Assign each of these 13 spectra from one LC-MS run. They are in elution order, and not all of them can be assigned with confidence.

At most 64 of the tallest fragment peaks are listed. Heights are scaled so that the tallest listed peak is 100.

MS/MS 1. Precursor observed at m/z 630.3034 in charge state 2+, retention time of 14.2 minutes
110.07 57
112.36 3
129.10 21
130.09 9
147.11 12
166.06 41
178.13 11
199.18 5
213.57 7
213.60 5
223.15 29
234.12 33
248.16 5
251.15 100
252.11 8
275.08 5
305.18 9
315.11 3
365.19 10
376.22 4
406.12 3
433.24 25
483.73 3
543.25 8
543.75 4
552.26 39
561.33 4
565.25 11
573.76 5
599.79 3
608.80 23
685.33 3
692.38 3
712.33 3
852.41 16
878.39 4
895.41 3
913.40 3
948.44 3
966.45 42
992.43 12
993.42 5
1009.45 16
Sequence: LHNC(cam)MK(carb)GAGTK (0.75)
Matched peaks: 110.07 imm H | 129.10 y_1-18 | 130.09 y_1-17 | 147.11 y_1 | 223.15 a_2 | 248.16 y_2 | 251.15 b_2 | 252.11 internal-HN | 275.08 internal-NC(cam) | 305.18 y_3 | 365.19 b_3 | 376.22 y_4 | 406.12 internal-NC(cam)M | 433.24 y_5 | 565.25 y_10-17^2+ | 573.76 y_10^2+ | 878.39 y_8-17 | 895.41 y_8 | 992.43 y_9-17 | 1009.45 y_9

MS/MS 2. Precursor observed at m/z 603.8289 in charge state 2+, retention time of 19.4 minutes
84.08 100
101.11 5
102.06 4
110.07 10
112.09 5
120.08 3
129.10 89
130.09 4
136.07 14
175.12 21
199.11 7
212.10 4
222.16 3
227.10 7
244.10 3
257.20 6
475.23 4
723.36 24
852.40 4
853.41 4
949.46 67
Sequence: KKPEFQAAMR picked at isotope +1 (0.90)
Protein: Uncharacterized protein (DPMN_124367, A0A9D4GVG5)
Protein's organism: Dreissena polymorpha
Order not fixed by the main ion series: F5-M9
Matched peaks: 84.08 imm K-17 | 101.11 a_1 | 102.06 imm E | 112.09 imm R-17 | 120.08 imm F | 175.12 y_1 | 257.20 b_2 | 475.23 y_8^2+ | 723.36 y_6 | 852.40 y_7 | 853.41 y_7 M+1 | 949.46 y_8

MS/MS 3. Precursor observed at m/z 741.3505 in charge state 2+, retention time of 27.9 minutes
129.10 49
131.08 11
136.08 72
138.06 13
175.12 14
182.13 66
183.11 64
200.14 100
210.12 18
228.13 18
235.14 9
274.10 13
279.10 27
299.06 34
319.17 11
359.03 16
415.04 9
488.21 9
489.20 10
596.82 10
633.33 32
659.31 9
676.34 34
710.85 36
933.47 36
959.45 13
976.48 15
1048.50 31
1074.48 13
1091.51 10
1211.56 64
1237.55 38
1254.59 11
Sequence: QVYDSNVGK(carb)EGSR (0.60)
Matched peaks: 136.08 imm Y | 175.12 y_1 | 200.14 a_2 | 210.12 b_2-18 | 228.13 b_2 | 274.10 internal-EGS | 279.10 internal-YD | 319.17 y_3 | 489.20 b_4-17 | 659.31 y_6-17 | 676.34 y_6 | 959.45 y_9-17 | 976.48 y_9 | 1074.48 y_10-17 | 1091.51 y_10 | 1237.55 y_11-17

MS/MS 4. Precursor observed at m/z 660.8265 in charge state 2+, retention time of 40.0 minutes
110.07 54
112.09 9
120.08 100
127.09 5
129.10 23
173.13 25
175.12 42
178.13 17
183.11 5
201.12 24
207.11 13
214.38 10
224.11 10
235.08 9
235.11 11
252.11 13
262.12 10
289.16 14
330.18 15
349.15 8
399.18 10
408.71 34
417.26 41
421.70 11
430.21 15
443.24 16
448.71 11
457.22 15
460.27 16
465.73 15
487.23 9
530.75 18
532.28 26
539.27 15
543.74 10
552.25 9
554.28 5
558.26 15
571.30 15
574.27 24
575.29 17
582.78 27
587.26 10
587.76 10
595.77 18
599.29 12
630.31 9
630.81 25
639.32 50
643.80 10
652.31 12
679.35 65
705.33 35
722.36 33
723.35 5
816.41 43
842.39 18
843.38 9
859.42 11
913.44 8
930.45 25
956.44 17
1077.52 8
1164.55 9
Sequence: no confident match

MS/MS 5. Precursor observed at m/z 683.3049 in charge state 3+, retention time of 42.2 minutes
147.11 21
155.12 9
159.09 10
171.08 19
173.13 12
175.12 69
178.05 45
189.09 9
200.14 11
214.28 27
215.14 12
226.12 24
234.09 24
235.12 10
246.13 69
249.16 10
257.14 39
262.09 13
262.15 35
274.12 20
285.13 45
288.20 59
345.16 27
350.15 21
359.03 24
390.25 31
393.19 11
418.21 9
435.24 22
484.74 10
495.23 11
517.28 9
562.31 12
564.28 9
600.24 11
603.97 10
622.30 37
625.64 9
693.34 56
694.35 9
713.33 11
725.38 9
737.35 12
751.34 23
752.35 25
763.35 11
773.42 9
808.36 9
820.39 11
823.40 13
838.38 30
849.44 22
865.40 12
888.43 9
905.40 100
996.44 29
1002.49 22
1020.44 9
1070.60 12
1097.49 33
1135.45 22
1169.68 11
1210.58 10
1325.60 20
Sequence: C(cam)TLNPHDLTGTSETQMSR (0.90)
Protein: Lethal giant larvae homologue 2 domain-containing protein (DPMN_035225, A0A9D4RMQ0)
Protein's organism: Dreissena polymorpha
Order not fixed by the main ion series: C1-T2, L3-H6, G10-T11, T14-Q15
Matched peaks: 175.12 y_1 | 234.09 a_2 | 262.09 b_2 | 262.15 y_2 | 350.15 internal-PHD | 393.19 y_3 | 564.28 internal-PHDLT | 622.30 y_5 | 751.34 y_6 | 838.38 y_7 | 996.44 y_9 | 1097.49 y_10 | 1210.58 y_11 | 1325.60 y_12

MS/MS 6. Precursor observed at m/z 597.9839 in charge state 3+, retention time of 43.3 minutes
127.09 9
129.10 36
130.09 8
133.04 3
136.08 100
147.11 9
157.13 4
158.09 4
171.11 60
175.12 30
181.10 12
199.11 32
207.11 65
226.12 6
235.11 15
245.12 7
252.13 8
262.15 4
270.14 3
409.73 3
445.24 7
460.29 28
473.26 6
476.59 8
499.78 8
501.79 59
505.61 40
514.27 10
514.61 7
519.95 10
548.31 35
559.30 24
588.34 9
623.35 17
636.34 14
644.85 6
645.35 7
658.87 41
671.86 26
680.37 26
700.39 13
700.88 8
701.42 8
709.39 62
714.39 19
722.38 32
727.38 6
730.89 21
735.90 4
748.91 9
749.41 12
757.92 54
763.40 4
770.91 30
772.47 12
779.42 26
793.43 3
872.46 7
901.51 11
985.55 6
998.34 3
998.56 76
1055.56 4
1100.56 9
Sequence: YAPTAK(carb)DLASRDVVSR (0.80) or (carb)-YAPTAKDLASRDVVSR (0.05)
Protein: FAD-dependent oxidoreductase 2 FAD-binding domain-containing protein (DPMN_021448, A0A9D4NM23)
Protein's organism: Dreissena polymorpha
Matched peaks (best match): 136.08 imm Y | 158.09 y_1-17 | 171.11 internal-PT-28 | 175.12 y_1 | 181.10 internal-PT-18 | 199.11 internal-PT | 207.11 a_2 | 235.11 b_2 | 245.12 y_2-17 | 252.13 internal-APT-18 | 262.15 y_2 | 270.14 internal-APT | 409.73 y_7^2+ | 445.24 y_8^2+ | 460.29 y_4 | 501.79 y_9^2+ | 519.95 y_14^3+ | 559.30 y_10^2+ | 636.34 y_11-17^2+ | 644.85 y_11^2+ | 645.35 y_11^2+ M+1 | 671.86 y_12-17^2+ | 680.37 y_12^2+ | 714.39 y_6-17 | 722.38 y_13-17^2+ | 730.89 y_13^2+ | 770.91 y_14-17^2+ | 779.42 y_14^2+ | 872.46 y_8-17

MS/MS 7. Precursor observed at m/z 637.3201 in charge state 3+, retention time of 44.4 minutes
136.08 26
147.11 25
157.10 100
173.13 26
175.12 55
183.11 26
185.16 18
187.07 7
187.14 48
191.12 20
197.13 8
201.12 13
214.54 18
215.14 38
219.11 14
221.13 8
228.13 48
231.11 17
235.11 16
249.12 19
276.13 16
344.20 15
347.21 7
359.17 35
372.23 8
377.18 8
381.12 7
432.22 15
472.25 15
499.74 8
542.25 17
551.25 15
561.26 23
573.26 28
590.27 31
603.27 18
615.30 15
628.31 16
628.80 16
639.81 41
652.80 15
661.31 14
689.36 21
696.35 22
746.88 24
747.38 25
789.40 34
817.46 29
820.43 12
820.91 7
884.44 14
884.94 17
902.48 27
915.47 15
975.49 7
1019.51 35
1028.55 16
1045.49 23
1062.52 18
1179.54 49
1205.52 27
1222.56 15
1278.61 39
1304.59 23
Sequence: no confident match

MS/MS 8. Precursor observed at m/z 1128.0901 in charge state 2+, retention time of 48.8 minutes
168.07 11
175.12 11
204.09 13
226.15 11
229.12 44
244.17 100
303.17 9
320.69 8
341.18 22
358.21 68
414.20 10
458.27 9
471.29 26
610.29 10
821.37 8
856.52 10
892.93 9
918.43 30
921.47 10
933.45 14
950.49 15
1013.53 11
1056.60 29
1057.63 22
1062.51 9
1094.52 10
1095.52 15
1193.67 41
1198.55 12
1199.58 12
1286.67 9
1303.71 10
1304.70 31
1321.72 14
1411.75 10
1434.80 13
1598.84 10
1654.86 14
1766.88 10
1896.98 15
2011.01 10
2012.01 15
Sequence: VEGQWGYIQHAESGKIINPK picked at isotope +1 (0.99)
Protein: Uncharacterized protein (DPMN_089093, A0A9D4KVR5)
Protein's organism: Dreissena polymorpha
Order not fixed by the main ion series: V1-E2, G3-Q4, G6-Y7, A11-E12, S13-I16, P19-K20
Matched peaks: 226.15 y_2-18 | 229.12 b_2 | 244.17 y_2 | 341.18 y_3-17 | 358.21 y_3 | 414.20 b_4 | 471.29 y_4 | 856.52 y_8 | 933.45 b_8 | 1013.53 y_18^2+ | 1056.60 y_10 | 1193.67 y_11 | 1198.55 b_10 | 1303.71 y_12-18 | 1304.70 y_12-17 | 1321.72 y_12 | 1434.80 y_13 | 1654.86 y_15 | 1766.88 b_16-17 | 1896.98 b_17 | 2011.01 b_18 | 2012.01 b_18 M+1

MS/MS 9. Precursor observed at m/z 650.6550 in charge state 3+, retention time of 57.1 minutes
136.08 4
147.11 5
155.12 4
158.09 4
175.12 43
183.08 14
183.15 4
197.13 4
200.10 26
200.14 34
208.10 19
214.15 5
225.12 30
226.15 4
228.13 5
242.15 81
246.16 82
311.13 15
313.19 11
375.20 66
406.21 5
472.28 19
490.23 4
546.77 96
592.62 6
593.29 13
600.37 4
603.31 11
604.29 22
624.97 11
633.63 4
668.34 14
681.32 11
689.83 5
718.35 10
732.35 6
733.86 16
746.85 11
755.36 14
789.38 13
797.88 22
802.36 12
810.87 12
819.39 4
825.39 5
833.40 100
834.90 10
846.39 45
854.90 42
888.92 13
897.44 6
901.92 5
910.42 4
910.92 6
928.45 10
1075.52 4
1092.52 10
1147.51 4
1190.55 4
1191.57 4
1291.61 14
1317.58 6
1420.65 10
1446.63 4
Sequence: LQAQMK(carb)DFGRELDEAR (0.85)
Protein: Myosin motor domain-containing protein (DPMN_026642, A0A9D4RDQ0)
Protein's organism: Dreissena polymorpha
Order not fixed by the main ion series: L1-Q2, F8-R10
Matched peaks: 158.09 y_1-17 | 175.12 y_1 | 200.10 internal-QA | 214.15 a_2 | 225.12 b_2-17 | 242.15 b_2 | 246.16 y_2 | 313.19 b_3 | 375.20 y_3 | 490.23 y_4 | 546.77 y_9^2+ | 603.31 y_5 | 604.29 y_10^2+ | 681.32 y_11-17^2+ | 689.83 y_11^2+ | 732.35 y_6 | 746.85 y_12-17^2+ | 755.36 y_12^2+ | 810.87 y_13-17^2+ | 819.39 y_13^2+ | 846.39 y_14-17^2+ | 854.90 y_14^2+ | 910.42 y_15-17^2+ | 910.92 y_15-17^2+ M+1 | 928.45 y_8-17 | 1075.52 y_9-17

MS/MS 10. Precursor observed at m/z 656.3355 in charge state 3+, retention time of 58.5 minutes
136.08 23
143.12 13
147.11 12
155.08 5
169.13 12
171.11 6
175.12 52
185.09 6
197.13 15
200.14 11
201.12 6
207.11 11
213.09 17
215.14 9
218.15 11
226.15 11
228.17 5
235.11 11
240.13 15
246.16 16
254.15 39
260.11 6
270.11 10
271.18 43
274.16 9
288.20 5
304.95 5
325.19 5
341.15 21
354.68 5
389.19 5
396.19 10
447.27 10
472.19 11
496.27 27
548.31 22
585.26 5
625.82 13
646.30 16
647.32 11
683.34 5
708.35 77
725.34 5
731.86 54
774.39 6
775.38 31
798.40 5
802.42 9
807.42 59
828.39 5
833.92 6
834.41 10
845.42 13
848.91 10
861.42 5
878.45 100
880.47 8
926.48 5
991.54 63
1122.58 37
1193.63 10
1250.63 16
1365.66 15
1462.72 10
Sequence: VK(carb)FSPDGAMLAVC(cam)TGSKR (0.85)
Protein: Actin-interacting protein 1 (DPMN_067176, A0A9D4BL51)
Protein's organism: Dreissena polymorpha
Order not fixed by the main ion series: V1-K2, G15-K17
Matched peaks: 143.12 internal-AV-28 | 171.11 internal-AV | 175.12 y_1 | 185.09 internal-SP | 207.11 internal-FS-28 | 213.09 internal-PD | 235.11 internal-FS | 254.15 b_2-17 | 260.11 internal-VC(cam) | 270.11 internal-PDG | 271.18 b_2 | 341.15 internal-PDGA | 354.68 y_6^2+ | 447.27 y_4 | 472.19 internal-PDGAM | 548.31 y_5 | 625.82 y_12^2+ | 683.34 y_13^2+ | 708.35 y_6 | 731.86 y_14^2+ | 775.38 y_15^2+ | 807.42 y_7 | 828.39 b_8-17 | 845.42 b_8 | 848.91 y_16^2+ | 861.42 y_8-17 | 878.45 y_8 | 991.54 y_9 | 1122.58 y_10 | 1193.63 y_11 | 1250.63 y_12 | 1365.66 y_13 | 1462.72 y_14

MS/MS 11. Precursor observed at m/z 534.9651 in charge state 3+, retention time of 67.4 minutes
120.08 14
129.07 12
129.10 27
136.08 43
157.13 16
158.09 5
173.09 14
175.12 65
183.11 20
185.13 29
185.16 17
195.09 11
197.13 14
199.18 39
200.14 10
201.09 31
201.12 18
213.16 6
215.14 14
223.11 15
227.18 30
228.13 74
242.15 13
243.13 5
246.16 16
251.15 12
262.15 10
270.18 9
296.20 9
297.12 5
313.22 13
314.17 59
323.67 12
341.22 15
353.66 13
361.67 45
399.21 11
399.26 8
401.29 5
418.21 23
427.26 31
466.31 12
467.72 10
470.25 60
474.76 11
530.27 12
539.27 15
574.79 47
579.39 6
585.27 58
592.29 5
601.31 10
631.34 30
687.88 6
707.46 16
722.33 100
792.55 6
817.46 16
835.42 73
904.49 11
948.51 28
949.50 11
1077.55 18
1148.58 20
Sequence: AGVLLAEILHDASHR picked at isotope +1 (0.99)
Order not fixed by the main ion series: A1-G2, S13-H14
Matched peaks: 129.07 b_2 | 157.13 internal-LA-28 | 158.09 y_1-17 | 173.09 internal-AE-28 | 175.12 y_1 | 185.13 internal-LA | 185.16 internal-VL-28 | 199.18 internal-LL-28 | 200.14 a_3 | 201.09 internal-AE | 213.16 internal-VL | 215.14 internal-EI-28 | 227.18 internal-LL | 228.13 b_3 | 243.13 internal-EI | 251.15 internal-LH | 270.18 internal-GVL | 313.22 a_4 | 314.17 internal-LAE | 341.22 b_4 | 361.67 y_6^2+ | 399.21 y_3 | 418.21 y_7^2+ | 427.26 internal-LLAE | 470.25 y_4 | 474.76 y_8^2+ | 530.27 y_9-18^2+ | 539.27 y_9^2+ | 574.79 y_10^2+ | 585.27 y_5 | 631.34 y_11^2+ | 687.88 y_12^2+ | 722.33 y_6 | 835.42 y_7 | 948.51 y_8 | 1077.55 y_9 | 1148.58 y_10

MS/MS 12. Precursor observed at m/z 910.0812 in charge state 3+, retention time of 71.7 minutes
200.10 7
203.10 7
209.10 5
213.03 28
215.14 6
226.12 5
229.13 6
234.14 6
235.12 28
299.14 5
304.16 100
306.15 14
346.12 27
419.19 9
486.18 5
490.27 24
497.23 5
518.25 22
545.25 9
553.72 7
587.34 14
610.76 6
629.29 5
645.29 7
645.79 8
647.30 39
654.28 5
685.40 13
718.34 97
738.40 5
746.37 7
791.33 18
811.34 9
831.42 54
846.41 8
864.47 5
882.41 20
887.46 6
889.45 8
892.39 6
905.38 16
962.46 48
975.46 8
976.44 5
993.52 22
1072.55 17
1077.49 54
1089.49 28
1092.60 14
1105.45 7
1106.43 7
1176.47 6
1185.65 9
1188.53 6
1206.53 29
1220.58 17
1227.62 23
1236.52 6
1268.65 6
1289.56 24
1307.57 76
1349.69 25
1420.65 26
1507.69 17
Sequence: IAPHAPSEGDNMSITEDMIAEVDER picked at isotope +1 (0.99)
Protein: Ankyrin (DPMN_032705, A0A9D4RI74)
Protein's organism: Dreissena polymorpha
Order not fixed by the main ion series: I1-A5, S7-D10, E24-R25
Matched peaks: 209.10 internal-HA | 215.14 internal-IT | 235.12 internal-PH | 304.16 y_2 | 306.15 internal-APH | 346.12 internal-TED | 419.19 y_3 | 486.18 internal-PSEGD | 490.27 b_5 | 518.25 y_4 | 545.25 b_11^2+ | 587.34 b_6 | 610.76 b_12^2+ | 629.29 y_5-18 | 645.29 b_13-18^2+ | 645.79 b_13-17^2+ | 647.30 y_5 | 654.28 b_13^2+ | 718.34 y_6 | 831.42 y_7 | 962.46 y_8 | 975.46 b_10 | 1077.49 y_9 | 1089.49 b_11 | 1188.53 y_10-18 | 1206.53 y_10 | 1289.56 b_13-18 | 1307.57 b_13 | 1420.65 b_14 | 1507.69 y_13

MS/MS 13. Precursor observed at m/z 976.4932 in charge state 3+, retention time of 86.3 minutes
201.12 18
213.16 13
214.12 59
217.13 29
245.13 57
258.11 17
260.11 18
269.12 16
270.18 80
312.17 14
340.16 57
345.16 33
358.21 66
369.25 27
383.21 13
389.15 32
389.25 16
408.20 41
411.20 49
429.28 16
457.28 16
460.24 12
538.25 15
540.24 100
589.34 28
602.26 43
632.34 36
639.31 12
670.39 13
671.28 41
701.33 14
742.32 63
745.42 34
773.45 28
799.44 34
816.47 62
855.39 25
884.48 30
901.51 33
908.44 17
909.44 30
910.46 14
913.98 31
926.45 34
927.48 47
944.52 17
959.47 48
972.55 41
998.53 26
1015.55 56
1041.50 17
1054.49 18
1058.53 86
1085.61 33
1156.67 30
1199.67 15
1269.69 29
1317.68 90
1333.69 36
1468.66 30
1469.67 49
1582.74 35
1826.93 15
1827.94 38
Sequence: NVMQEPFLVPGGGAAEMALAQALNEK(carb)AK (0.40)
Matched peaks: 201.12 y_2-17 | 214.12 b_2 | 269.12 internal-PGGG | 340.16 internal-PGGGA | 345.16 b_3 | 358.21 internal-PFL | 389.15 internal-MQE | 389.25 y_3 | 411.20 internal-PGGGAA | 457.28 internal-PFLV | 602.26 b_5 | 632.34 y_5 | 745.42 y_6 | 799.44 y_7-17 | 816.47 y_7 | 927.48 y_8-17 | 944.52 y_8 | 959.47 b_8 | 998.53 y_9-17 | 1015.55 y_9 | 1041.50 b_9-17 | 1058.53 b_9 | 1199.67 y_11

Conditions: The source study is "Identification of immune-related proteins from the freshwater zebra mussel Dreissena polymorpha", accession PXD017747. The sample comes from Dreissena polymorpha. Peptides were generated by digestion with trypsin. For these measurements the instrument was Q Exactive HF.